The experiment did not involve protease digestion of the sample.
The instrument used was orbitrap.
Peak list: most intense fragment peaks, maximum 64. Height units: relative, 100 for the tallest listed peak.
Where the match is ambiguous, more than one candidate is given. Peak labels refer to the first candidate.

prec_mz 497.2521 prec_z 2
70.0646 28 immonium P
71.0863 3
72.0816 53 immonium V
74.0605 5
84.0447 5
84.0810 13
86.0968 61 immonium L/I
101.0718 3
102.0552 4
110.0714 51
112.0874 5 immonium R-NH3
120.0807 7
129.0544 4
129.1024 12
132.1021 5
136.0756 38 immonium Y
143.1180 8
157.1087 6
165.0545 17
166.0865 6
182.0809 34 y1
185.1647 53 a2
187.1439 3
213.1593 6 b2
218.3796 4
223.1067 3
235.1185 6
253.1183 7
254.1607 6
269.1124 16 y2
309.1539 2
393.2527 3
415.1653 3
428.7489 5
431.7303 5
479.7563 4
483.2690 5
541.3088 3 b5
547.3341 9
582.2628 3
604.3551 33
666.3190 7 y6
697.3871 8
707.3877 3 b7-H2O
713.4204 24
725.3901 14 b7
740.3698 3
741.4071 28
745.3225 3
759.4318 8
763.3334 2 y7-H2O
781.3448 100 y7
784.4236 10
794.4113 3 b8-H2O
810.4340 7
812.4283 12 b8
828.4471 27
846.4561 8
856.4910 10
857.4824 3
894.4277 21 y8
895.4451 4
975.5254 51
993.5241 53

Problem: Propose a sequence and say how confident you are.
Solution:
1. VIDRGPSSY (prob. 99%)

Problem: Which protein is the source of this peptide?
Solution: NAD kinase (NADK, O95544), residues 287 to 295.